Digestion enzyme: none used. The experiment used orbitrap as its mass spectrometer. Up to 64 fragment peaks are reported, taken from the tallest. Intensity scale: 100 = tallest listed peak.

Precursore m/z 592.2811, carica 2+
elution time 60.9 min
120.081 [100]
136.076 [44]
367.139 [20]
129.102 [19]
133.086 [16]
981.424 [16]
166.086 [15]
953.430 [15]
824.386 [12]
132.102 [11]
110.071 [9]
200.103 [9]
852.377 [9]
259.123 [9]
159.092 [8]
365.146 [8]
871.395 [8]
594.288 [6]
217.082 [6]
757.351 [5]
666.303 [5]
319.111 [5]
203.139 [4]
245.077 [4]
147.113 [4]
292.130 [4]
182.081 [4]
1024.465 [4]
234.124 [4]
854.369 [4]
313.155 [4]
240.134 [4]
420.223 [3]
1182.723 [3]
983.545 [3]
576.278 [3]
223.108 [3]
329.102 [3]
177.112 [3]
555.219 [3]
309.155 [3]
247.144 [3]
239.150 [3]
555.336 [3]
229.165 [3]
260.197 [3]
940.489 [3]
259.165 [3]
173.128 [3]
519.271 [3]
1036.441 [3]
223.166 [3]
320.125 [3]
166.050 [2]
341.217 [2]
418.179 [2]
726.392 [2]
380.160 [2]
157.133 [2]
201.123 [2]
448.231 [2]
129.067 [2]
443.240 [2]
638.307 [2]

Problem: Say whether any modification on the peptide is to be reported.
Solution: No, none.

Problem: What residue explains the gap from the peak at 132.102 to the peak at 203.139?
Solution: A difference of 71.037 is observed; it matches alanine (A), residue mass 71.037.

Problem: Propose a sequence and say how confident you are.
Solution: YQRMSWEAL - firm

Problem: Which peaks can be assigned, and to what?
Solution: 132.102 = y_1, 203.139 = y_2, 292.130 = b_2, 448.231 = b_3, 666.303 = b_5, 852.377 = b_6, 981.424 = b_7, 418.179 = b_6-NH3²⁺, 638.307 = a_5, 824.386 = a_6, 953.430 = a_7, 136.076 = imm. Y, 159.092 = imm. W
Likely co-fragmented peptide: KQYSSYNFF (2+), giving 166.086 = y_1, 313.155 = y_2, 420.223 = b_3, 594.288 = b_5, 757.351 = b_6, 871.395 = b_7